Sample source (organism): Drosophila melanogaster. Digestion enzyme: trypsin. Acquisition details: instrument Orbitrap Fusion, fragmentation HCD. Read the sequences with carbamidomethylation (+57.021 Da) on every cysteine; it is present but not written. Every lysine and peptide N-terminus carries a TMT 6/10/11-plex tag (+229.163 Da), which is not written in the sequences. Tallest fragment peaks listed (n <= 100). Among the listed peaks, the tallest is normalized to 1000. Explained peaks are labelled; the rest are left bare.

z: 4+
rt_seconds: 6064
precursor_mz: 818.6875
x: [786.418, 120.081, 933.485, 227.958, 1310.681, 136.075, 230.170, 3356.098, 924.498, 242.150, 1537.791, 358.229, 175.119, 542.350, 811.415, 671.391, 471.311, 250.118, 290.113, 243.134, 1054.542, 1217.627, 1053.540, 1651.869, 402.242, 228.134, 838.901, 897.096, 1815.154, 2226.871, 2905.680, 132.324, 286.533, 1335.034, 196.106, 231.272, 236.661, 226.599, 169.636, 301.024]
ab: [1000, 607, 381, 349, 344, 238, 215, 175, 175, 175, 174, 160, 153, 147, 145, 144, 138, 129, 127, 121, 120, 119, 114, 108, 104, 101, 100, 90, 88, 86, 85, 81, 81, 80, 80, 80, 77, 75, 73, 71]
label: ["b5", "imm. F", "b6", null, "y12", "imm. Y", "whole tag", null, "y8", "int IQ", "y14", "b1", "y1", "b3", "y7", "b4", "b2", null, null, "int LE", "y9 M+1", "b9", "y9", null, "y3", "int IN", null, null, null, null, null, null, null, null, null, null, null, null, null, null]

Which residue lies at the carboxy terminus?
Arginine, written R.

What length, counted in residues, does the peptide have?
Number of residues: 27.

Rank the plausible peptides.
QLAEDFLGNYIQINIGSLELSANHNIR - confident

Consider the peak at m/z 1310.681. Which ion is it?
The peak at m/z 1310.681 is the ion y12, which here means the last 12 residues (GSLELSANHNIR), charge 1+.